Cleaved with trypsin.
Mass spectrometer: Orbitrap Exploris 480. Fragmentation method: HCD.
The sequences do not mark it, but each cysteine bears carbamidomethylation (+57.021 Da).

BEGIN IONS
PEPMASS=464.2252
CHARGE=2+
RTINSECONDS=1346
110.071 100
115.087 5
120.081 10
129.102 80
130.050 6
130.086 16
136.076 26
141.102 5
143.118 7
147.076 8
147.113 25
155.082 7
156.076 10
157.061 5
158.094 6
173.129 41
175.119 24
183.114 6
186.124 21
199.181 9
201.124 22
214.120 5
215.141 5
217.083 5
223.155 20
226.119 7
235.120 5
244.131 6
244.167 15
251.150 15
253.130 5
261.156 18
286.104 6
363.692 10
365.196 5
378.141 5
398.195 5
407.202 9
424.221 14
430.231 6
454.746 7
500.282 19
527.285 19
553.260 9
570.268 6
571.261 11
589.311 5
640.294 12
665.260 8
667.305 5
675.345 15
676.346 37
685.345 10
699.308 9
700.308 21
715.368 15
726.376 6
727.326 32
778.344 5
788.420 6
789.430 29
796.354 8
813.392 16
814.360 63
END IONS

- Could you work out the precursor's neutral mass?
  M = (m/z − 1.00728) × 2 = 926.436 Da.

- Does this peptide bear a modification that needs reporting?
  Nope.

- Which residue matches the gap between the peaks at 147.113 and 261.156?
  Taking the difference yields 114.043, in agreement with asparagine (N), residue mass 114.043.

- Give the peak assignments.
  - 147.113: y_1
- 261.156: y_2
- 424.221: y_3
- 553.260: y_4
- 640.294: y_5
- 727.326: y_6
- 814.360: y_7
- 201.124: b_2
- 129.102: y_1-H2O
- 130.086: y_1-NH3
- 244.131: y_2-NH3
- 796.354: y_7-H2O
- 183.114: b_2-H2O
- 173.129: a_2
- 136.076: Imm-Y

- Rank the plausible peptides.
    ISSSEYNK (near certain, 99%)

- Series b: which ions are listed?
  b2.

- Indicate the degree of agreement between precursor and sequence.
  Since the calculated m/z is 464.2245, the error works out to +1.4 ppm.